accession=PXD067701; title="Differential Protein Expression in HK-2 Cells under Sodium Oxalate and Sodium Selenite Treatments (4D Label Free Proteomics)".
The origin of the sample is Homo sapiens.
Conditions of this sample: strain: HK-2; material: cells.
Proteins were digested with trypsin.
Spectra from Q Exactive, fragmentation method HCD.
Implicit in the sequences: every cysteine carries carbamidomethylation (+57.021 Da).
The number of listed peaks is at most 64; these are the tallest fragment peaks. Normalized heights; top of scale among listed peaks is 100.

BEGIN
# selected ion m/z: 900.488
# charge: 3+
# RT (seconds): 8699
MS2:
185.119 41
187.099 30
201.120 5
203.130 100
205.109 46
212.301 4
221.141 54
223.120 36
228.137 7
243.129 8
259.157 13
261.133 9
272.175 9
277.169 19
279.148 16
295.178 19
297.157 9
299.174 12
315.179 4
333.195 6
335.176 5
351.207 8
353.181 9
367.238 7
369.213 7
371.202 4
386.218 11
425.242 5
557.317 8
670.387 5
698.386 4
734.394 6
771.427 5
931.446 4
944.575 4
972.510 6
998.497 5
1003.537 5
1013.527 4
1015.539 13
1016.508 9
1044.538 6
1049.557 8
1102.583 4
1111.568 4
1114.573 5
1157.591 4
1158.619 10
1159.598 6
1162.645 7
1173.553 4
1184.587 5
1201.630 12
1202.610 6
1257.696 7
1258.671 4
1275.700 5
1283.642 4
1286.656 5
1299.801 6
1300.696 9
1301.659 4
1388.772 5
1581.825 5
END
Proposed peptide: INALTAASEAACLIVSVDETIK[+43.0058]NPR (90%)
PTMs: carbamylation on K22
Molecular formula: C114H195N33O40S
Calculated monoisotopic mass: 2698.3960 Da
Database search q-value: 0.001
Protein's organism: Homo sapiens
Observed mass: 2698.442 Da
Order taken from the database: I1-N2, L4-A11, D18-T20, P24-R25
Fragment assignments:
228.137: b2
272.175: y2
299.174: b3
386.218: y3
557.317: y4
670.387: y5
698.386: y12-H2O^2
998.497: y8-NH3
1013.527: b11
1015.539: y8
1049.557: y19-H2O^2
1114.573: y9
1157.591: b22^2
1173.553: b12
1184.587: y10-NH3
1201.630: y10
1283.642: y11-NH3
1286.656: b13
1300.696: y11